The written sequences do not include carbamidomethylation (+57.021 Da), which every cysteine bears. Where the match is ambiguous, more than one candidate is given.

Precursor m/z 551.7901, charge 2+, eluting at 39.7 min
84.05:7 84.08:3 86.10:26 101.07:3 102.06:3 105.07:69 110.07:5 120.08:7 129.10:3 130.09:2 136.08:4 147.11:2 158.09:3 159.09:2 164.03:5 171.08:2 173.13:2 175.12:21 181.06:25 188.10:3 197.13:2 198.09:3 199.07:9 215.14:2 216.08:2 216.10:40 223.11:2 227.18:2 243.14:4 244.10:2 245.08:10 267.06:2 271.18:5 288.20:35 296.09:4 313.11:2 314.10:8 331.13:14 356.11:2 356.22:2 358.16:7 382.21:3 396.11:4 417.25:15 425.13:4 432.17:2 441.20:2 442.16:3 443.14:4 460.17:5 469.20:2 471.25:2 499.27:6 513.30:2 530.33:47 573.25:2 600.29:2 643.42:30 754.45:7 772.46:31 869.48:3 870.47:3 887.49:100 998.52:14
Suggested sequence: SQDEILELR (confidence 99%)
Chemical formula: C46H79N13O18 | Monoisotopic mass: 1101.5666 Da | Bonds covered: 7 of 8 | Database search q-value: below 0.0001 | Organism: Gibberella zeae | Precursor neutral mass: 1101.566 Da | Order not fixed by the main ion series: S1-Q2
Peak labels: {"y(1) +R": 175.12, "y(2) +L": 288.20, "y(3) +E": 417.25, "y(4) +L": 530.33, "y(5) +I": 643.42, "y(6) +E": 772.46, "y(7) +D": 887.49, "b(2) +SQ": 216.10, "b(3) +D": 331.13, "b(4) +E": 460.17, "b(5) +I": 573.25, "y(1)-NH3": 158.09, "y(2)-NH3": 271.18, "y(4)-NH3": 513.30, "y(6)-H2O": 754.45, "y(7)-H2O": 869.48, "y(7)-NH3": 870.47, "y(8)-NH3": 998.52, "y(8)-H2O 2+": 499.27, "b(2)-H2O": 198.09, "b(2)-NH3": 199.07, "b(3)-H2O": 313.11, "b(3)-NH3": 314.10, "b(4)-H2O": 442.16, "b(4)-NH3": 443.14, "a(2)": 188.10, "a(4)": 432.17, "internal EI-CO": 215.14, "internal IL": 227.18, "internal EI": 243.14, "internal QD": 244.10, "internal DE": 245.08, "internal EIL": 356.22, "internal DEI": 358.16, "internal DEIL": 471.25, "imm. E-H2O": 84.05, "imm. L/I": 86.10, "imm. Q": 101.07, "imm. E": 102.06}

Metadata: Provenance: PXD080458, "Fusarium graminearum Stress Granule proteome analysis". The origin of the sample is Fusarium graminearum. Digestion enzyme: trypsin. MS used: Q Exactive.